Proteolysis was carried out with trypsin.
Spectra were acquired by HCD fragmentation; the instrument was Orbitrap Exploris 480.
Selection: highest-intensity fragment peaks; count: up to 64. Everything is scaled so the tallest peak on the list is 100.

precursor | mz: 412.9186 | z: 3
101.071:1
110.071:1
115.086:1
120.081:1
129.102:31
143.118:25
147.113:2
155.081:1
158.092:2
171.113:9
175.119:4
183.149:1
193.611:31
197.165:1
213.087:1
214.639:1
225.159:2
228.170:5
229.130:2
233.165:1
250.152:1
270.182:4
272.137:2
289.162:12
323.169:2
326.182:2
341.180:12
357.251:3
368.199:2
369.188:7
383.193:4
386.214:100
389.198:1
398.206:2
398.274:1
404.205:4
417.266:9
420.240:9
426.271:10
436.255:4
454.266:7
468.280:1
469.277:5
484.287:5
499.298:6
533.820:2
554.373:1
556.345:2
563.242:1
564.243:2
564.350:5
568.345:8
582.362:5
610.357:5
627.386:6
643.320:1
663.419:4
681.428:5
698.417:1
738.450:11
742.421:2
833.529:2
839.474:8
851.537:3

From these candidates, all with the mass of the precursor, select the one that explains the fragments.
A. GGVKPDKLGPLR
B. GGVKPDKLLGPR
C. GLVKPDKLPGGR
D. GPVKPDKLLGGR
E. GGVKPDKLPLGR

Choice C (GLVKPDKLPGGR).

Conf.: 0.99
What each peak is:
a2	143.118
int PG	155.081
y1-NH3	158.092
b2	171.113
y1	175.119
y4^2	193.611
int PD	213.087
int VK	228.170
y5^2	250.152
b3	270.182
y3-NH3	272.137
y3	289.162
int KPD	341.180
y4-NH3	369.188
y4	386.214
b4	398.274
b8-H2O^2	417.266
y8^2	420.240
b8^2	426.271
int PDKL	454.266
int KPDK	469.277
y9^2	484.287
y5	499.298
y10^2	533.820
a6	582.362
b6	610.357
b7	738.450
y7	742.421
b8-H2O	833.529
y8	839.474
b8	851.537